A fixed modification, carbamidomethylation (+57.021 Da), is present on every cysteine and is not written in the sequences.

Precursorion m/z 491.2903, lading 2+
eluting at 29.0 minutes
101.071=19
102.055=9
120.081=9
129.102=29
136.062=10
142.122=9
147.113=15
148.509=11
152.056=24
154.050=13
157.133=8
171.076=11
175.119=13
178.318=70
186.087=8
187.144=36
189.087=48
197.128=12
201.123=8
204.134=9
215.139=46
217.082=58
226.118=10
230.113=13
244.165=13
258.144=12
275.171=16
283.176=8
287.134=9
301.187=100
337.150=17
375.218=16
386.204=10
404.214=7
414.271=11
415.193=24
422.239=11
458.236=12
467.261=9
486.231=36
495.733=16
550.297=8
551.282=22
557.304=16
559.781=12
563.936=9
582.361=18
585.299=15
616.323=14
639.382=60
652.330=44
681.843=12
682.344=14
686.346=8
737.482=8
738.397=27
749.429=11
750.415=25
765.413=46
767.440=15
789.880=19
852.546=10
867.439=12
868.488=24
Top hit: ITQGPALPGK
Conf.: 0.99
PTMs: none; Elemental formula: C44H76N12O13; Matched intensity: 37%
Fragment ions:
147.113,y1
204.134,y2
301.187,y3
414.271,y4
582.361,y6
639.382,y7
767.440,y8
868.488,y9
215.139,b2
129.102,y1-H2O
283.176,y3-H2O
750.415,y8-NH3
197.128,b2-H2O
550.297,b6-H2O
551.282,b6-NH3
187.144,a2
226.118,int GPA
287.134,int TQG
101.071,imm. Q

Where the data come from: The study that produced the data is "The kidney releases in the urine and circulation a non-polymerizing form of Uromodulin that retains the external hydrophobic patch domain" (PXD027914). Conditions of this sample: organism: Homo sapiens; method: Orbitrap Fusion Lumos, trypsin digest, EThcD. Digestion was done with trypsin. The data were collected using HCD fragmentation.